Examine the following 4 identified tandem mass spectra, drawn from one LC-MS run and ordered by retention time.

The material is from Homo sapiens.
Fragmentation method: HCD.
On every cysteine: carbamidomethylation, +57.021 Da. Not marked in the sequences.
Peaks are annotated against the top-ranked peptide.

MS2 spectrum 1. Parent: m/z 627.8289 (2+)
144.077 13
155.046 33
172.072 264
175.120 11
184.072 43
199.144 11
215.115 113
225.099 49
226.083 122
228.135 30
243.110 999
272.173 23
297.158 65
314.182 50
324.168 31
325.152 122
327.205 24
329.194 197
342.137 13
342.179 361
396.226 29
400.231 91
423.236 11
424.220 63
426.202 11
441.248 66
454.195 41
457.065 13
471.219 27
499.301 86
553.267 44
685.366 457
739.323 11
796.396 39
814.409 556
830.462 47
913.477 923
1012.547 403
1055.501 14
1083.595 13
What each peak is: {"144.077": "a(2)", "155.046": "b(2)-NH3", "172.072": "b(2)", "175.120": "y(1)", "199.144": "int VV", "215.115": "a(3)", "225.099": "b(3)-H2O", "226.083": "b(3)-NH3", "228.135": "int GAV", "243.110": "b(3)", "272.173": "y(2)", "314.182": "a(4)", "324.168": "b(4)-H2O", "325.152": "b(4)-NH3", "327.205": "int GAVV", "329.194": "y(3)", "342.179": "b(4)", "400.231": "y(4)", "423.236": "b(5)-H2O", "424.220": "b(5)-NH3", "441.248": "b(5)", "499.301": "y(5)", "553.267": "b(6)-NH3", "685.366": "y(7)", "739.323": "b(8)-NH3", "796.396": "y(8)-H2O", "814.409": "y(8)", "913.477": "y(9)", "1012.547": "y(10)"}
Peptide call: NGAVVEGEVAGPR
Estimated confidence: 99%
Next best: none
Elemental formula: C52H87N17O19
Calculated mass: 1253.6364 Da
Protein match: Leucine-rich repeat and immunoglobulin-like domain-containing nogo receptor-interacting protein 2 (LINGO2, Q7L985)
Location: 587-599
Organism: Homo sapiens

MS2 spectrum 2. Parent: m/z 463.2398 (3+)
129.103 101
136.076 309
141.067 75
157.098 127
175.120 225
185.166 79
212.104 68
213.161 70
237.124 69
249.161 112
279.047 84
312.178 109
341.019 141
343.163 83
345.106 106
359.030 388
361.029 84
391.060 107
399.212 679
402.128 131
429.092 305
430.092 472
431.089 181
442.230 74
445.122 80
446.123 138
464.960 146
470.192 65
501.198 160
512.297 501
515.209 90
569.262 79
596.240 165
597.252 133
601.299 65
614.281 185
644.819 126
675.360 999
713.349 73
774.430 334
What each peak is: {"129.103": "a(2)", "136.076": "imm Y", "157.098": "b(2)", "175.120": "y(1)", "185.166": "int LV-CO", "213.161": "int LV", "312.178": "y(2)", "343.163": "int NDL", "345.106": "int DND", "399.212": "y(3)", "402.128": "int GDND", "442.230": "int NDLV", "501.198": "b(5)", "512.297": "y(4)", "597.252": "b(6)-NH3", "614.281": "b(6)", "644.819": "y(11)^2", "675.360": "y(5)", "713.349": "b(7)", "774.430": "y(6)"}
Peptide call: VGDNDLVYISHR
Estimated confidence: 99%
Next best: none
Elemental formula: C60H94N18O20
Calculated mass: 1386.6892 Da

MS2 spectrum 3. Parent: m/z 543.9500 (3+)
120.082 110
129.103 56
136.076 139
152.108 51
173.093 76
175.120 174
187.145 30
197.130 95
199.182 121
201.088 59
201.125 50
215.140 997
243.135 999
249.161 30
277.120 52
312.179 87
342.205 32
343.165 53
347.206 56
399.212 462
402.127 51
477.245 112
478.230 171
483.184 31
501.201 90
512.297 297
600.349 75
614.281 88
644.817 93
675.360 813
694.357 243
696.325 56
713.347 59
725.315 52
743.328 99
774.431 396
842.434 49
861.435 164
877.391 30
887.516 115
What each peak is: {"136.076": "imm Y", "175.120": "y(1)", "201.125": "int IS", "215.140": "a(2)", "243.135": "b(2)", "312.179": "y(2)", "342.205": "b(3)", "343.165": "int NDL", "399.212": "y(3)", "402.127": "int GDND", "512.297": "y(4)", "644.817": "y(11)^2", "675.360": "y(5)", "694.357": "y(12)^2", "725.315": "b(7)-H2O", "743.328": "b(7)", "774.431": "y(6)", "887.516": "y(7)"}
Peptide call: LEVGDNDLVYISHR
Estimated confidence: 99%
Next best: none
Elemental formula: C71H112N20O24
Calculated mass: 1628.8158 Da

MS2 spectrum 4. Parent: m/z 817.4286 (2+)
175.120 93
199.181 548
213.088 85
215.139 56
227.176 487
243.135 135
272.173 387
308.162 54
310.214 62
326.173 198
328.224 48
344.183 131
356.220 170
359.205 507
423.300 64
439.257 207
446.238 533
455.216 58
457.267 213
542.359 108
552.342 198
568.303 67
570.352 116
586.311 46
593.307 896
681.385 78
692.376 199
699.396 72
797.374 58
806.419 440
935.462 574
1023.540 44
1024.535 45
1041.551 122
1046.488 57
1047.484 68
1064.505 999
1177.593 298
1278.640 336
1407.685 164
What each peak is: {"175.120": "y(1)", "199.181": "a(2)", "215.139": "int TL", "227.176": "b(2)", "243.135": "int LE", "272.173": "y(2)", "326.173": "int LET-H2O", "328.224": "a(3)", "344.183": "int LET", "356.220": "b(3)", "359.205": "y(3)", "439.257": "b(4)-H2O", "446.238": "y(4)", "457.267": "b(4)", "542.359": "a(5)", "552.342": "b(5)-H2O", "570.352": "b(5)", "593.307": "y(5)", "681.385": "b(6)-H2O", "692.376": "y(6)", "699.396": "b(6)", "806.419": "y(7)", "935.462": "y(8)", "1023.540": "b(9)-H2O", "1024.535": "b(9)-H2O isotope", "1041.551": "b(9)", "1046.488": "y(9)-H2O", "1047.484": "y(9)-NH3", "1064.505": "y(9)", "1177.593": "y(10)", "1278.640": "y(11)", "1407.685": "y(12)"}
Peptide call: LLETLEENVFSSPR
Estimated confidence: 99%
Next best: none
Elemental formula: C72H116N18O25
Calculated mass: 1632.8359 Da
Protein match: Leucine-rich repeat and immunoglobulin-like domain-containing nogo receptor-interacting protein 2 (LINGO2, Q7L985)
Location: 332-345
Organism: Homo sapiens